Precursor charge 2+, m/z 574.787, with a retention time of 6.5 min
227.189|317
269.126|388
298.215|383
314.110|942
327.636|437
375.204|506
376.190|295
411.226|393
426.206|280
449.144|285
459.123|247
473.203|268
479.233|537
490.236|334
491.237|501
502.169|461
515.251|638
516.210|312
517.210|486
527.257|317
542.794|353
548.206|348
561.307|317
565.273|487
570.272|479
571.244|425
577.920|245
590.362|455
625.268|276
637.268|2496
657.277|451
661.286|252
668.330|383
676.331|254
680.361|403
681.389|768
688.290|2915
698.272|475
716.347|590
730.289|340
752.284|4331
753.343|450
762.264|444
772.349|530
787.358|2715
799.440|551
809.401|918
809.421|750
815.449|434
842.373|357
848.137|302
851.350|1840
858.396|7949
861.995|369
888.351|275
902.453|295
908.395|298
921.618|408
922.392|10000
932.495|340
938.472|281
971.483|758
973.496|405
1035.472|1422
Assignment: ILAVDM[Oxidation]DAER
Posterior probability: 0.99
Modifications: oxidation on M6
Calculated monoisotopic mass: 1147.5543 Da
Intensity explained: 62%
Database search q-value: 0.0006
Interpreted peaks:
- 298.215: b3
- 375.204: y3
- 473.203: y4-NH3
- 637.268: y5
- 688.290: y6-CH4SO
- 752.284: y6
- 787.358: y7-CH4SO
- 851.350: y7
- 858.396: y8-CH4SO
- 922.392: y8
- 971.483: y9-CH4SO
- 1035.472: y9

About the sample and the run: The proteins underwent trypsin digestion.